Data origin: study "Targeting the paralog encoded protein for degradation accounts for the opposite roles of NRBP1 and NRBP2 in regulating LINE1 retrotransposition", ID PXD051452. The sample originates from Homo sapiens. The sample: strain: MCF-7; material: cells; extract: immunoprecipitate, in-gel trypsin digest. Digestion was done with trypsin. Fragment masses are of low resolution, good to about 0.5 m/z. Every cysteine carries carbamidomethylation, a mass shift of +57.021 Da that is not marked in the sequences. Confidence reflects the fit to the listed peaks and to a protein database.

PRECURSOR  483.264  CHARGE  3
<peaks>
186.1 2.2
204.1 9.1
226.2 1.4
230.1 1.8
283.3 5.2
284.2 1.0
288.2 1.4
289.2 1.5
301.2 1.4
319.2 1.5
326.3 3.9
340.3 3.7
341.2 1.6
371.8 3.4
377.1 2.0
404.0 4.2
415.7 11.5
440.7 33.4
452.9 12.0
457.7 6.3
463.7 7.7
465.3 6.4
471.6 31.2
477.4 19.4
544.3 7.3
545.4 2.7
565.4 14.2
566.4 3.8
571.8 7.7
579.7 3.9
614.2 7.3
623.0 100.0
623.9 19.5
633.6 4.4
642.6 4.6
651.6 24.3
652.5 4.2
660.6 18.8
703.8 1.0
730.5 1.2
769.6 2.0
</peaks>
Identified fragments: y2 +GK at 204.1; y5 +PQD at 544.3; y11^2 at 633.6; b4^2 at 283.3; b5^2 +N at 340.3; b7^2 +PK at 452.9; b10^2 +PQD at 623.0; b10^3 at 415.7; b11^2 +G at 651.6; y2-H2O at 186.1; b4 or b9^2 at 565.4; precursor-H2O^3 at 477.4; y5 iso1 at 545.4
Best candidate: (+26)-RRPENPKPQDGK [good]
PTMs: an acetaldehyde adduct on the N-terminus | Theoretical neutral mass: 1446.7692 Da | Cleavages seen: 6 of 11 | Neutral mass: 1446.770 Da